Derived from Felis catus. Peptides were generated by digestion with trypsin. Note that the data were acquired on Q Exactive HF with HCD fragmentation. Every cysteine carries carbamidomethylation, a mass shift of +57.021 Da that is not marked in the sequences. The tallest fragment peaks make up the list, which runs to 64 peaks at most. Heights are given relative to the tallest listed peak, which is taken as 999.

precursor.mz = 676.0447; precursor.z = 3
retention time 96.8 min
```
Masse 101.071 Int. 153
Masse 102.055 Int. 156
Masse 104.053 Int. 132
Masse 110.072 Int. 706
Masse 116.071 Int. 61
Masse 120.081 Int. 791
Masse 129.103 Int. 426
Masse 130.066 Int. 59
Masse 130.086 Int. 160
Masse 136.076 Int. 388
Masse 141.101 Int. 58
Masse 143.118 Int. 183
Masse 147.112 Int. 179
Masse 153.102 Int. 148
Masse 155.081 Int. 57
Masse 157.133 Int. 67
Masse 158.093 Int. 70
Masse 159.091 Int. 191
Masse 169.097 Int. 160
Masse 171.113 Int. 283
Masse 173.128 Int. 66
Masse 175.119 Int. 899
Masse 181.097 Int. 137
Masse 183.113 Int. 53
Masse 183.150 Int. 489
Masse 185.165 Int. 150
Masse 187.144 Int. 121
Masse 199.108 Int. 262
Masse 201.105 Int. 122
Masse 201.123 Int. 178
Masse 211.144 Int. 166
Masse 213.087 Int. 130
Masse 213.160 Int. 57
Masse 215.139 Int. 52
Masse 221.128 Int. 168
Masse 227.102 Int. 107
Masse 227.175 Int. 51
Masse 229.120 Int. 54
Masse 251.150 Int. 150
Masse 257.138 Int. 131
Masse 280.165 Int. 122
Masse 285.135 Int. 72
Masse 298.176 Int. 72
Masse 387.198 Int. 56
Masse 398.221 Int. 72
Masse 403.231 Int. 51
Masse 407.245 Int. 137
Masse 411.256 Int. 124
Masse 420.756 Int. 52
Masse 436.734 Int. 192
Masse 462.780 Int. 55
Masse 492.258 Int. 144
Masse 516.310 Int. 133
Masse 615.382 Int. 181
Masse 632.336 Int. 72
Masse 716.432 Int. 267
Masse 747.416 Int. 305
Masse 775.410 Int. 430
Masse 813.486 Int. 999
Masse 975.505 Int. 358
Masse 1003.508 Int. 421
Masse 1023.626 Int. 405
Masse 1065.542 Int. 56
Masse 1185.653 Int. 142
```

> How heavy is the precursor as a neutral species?
By the relation M = (m/z − 1.00728) × 3, M is 2025.112 Da.

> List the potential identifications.
TFSRPSVPMPLPTVLLDR [99%]

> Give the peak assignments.
y7 at 813.486; y1 at 175.119; immonium F at 120.081; int. PL-CO at 183.150; b7 at 775.410; b9 at 1003.508; y9 at 1023.626; a9 at 975.505; a7 at 747.416; int. PT-CO at 171.113; y6 at 716.432; int. PT at 199.108; b8²⁺ at 436.734; y5 at 615.382; int. TV at 201.123; a2 at 221.128; int. PL at 211.144; int. VL-CO at 185.165; b4 at 492.258; int. PT-H2O at 181.097; y7²⁺ at 407.245; y4 at 516.310; immonium M at 104.053; int. PTV-H2O at 280.165; int. PTV at 298.176; y1-NH3 at 158.093; int. TV-CO at 173.128; int. VL at 213.160; int. LD at 229.120; int. TV-H2O at 183.113; y3 at 403.231; int. LL at 227.175

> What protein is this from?
RAVE complex protein Rav1 C-terminal domain-containing protein (DMXL2, A0ABI7ZRS9), residues 476 to 493.

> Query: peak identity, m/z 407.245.
m/z 407.245 is assigned as y7²⁺, that is, the last 7 residues (PTVLLDR), charge 2+.

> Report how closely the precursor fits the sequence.
The expected m/z is 676.0433, making the error +2.0 ppm.